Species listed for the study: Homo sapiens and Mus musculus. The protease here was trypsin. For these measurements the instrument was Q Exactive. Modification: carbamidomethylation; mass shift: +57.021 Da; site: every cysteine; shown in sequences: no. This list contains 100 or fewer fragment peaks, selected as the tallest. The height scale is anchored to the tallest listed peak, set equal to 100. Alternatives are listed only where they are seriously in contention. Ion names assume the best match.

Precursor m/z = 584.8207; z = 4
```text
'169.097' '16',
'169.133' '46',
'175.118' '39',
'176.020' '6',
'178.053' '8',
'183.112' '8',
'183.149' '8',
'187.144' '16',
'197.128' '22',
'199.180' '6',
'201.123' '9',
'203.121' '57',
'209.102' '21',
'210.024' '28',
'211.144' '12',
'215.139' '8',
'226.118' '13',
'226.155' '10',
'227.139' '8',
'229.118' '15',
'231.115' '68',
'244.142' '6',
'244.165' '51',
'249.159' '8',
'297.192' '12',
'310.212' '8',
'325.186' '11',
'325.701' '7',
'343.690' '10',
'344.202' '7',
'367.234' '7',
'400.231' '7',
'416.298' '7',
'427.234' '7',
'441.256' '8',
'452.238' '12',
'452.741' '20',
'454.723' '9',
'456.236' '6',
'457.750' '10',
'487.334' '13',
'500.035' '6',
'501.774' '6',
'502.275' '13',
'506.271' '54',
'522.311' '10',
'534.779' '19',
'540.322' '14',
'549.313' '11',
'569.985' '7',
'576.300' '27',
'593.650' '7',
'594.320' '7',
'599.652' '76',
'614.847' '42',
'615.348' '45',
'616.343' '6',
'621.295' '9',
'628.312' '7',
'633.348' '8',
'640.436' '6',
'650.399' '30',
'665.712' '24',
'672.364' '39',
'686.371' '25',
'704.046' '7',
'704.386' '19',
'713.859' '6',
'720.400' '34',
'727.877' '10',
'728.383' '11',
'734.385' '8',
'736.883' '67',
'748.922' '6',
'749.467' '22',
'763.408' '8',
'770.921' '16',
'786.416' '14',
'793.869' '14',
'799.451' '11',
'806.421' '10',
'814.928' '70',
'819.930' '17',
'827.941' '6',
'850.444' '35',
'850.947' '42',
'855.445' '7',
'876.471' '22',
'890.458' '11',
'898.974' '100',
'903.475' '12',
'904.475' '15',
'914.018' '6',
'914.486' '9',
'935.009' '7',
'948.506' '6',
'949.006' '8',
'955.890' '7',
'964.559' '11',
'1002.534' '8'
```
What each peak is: 175.118 [y1], 203.121 [a2], 226.118 [int(PAG)], 231.115 [b2], 310.212 [int(IPV)], 325.186 [int(VPAG)], 344.202 [b3], 441.256 [b4], 522.311 [y9^2+], 540.322 [b5], 599.652 [y17^3+], 614.847 [y11^2+], 615.348 [y11^2+ 13C], 672.364 [y12^2+], 727.877 [y13-H2O^2+], 728.383 [y13-H2O^2+ 13C], 736.883 [y13^2+], 786.416 [y14^2+], 806.421 [y15-NH3^2+], 814.928 [y15^2+], 850.444 [y16^2+], 850.947 [y16^2+ 13C], 890.458 [y17-NH3^2+], 898.974 [y17^2+], 948.506 [y18^2+], 949.006 [y18^2+ 13C]
Putative peptide: VMIPVPAGVEDGQTVRMPVGKR, probability 0.99
Calculated mass: 2335.2504 Da
Share of listed intensity explained: 45%
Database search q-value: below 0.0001
Protein match: DnaJ homolog subfamily A member 3, mitochondrial (DNAJA3, Q96EY1)
Protein positions: 304-325
Species: Homo sapiens
Measured neutral mass: 2335.254 Da
Residues the ladder does not order: V1-M2, G12-Q13, T14-K21